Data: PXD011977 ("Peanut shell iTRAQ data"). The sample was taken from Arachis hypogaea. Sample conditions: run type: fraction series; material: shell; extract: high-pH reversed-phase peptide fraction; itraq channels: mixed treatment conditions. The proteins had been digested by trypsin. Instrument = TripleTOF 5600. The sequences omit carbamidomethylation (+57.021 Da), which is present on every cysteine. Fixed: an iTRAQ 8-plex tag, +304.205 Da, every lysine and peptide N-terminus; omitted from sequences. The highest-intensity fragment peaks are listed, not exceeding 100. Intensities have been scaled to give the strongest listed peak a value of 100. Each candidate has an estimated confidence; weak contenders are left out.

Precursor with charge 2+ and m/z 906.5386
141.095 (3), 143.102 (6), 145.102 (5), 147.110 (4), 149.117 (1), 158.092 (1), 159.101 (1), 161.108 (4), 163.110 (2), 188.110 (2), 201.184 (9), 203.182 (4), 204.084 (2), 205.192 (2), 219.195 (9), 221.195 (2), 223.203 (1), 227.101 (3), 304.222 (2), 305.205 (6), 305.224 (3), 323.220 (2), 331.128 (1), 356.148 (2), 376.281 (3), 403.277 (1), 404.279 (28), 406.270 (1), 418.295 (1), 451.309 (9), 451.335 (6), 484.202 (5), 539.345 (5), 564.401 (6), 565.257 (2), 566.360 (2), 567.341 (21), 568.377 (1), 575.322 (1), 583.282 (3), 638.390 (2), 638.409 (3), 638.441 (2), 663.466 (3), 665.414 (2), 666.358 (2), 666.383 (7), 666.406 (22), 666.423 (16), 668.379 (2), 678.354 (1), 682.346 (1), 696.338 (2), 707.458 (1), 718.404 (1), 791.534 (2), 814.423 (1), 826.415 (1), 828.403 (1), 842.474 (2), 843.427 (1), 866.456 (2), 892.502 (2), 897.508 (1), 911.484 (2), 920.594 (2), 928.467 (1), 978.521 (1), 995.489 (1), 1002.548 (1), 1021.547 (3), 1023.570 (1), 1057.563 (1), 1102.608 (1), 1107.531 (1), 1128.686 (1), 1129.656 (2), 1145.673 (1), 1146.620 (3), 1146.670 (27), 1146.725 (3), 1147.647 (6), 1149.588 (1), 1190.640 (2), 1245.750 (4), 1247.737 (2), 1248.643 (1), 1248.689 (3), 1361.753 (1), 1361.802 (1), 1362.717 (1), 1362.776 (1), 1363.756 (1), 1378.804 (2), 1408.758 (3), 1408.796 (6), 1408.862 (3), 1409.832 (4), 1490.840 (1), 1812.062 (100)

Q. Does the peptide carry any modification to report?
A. No, none.

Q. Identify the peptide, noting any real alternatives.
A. VYVPEEQVLK
Match probability: 99%
Close rivals: n/a

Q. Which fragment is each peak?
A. a1 at 376.281 | b1 at 404.279 | y1 at 451.309 | PEEQ internal at 484.202 | a2 at 539.345 | y2 at 564.401 | b2 at 567.341 | a3 at 638.409 | y3 at 663.466 | b3 at 666.406 | y4 at 791.534 | b5 at 892.502 | b6 at 1021.547 | y7 at 1146.670 | b7 at 1149.588 | y8 at 1245.750 | b8 at 1248.689 | b9 at 1361.753 | y9 at 1408.796 | p at 1812.062